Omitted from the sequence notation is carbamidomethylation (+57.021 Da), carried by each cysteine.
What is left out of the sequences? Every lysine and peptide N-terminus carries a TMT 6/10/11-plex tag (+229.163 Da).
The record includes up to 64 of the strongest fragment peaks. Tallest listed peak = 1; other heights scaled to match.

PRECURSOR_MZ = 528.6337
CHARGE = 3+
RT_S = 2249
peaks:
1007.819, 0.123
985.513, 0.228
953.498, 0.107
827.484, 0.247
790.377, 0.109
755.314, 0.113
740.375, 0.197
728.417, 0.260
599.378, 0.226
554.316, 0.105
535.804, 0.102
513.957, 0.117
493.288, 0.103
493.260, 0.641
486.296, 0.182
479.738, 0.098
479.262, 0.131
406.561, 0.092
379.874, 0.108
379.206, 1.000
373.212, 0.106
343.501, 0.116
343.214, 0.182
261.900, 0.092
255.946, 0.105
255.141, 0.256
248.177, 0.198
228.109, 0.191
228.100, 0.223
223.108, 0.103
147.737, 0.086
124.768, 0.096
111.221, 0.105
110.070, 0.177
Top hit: RANADVEIITPR
How sure: highly likely
Mods: only the fixed ones
Calculated mass: 1582.8994 Da
Error: -12.7 ppm
Bonds covered: 5 of 11
Source protein: Phospholipid phosphatase-related protein type 4 (Plppr4, Q7TME0)
Location: 392-403
Precursor neutral mass: 1582.879 Da
Labelled peaks:
mz,ion
373.212,y3
486.296,y4
599.378,y5
728.417,y6
827.484,y7
379.206,b5²⁺
985.513,b7
493.260,b7²⁺
255.141,y2-NH3
554.316,b3-NH3
740.375,b5-NH3

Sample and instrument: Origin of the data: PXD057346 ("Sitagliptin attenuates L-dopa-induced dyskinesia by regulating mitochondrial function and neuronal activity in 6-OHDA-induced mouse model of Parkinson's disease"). The material is from Mus musculus. Protease for the digest: trypsin. Instrument used: Orbitrap Exploris 240. Fragmentation used: HCD.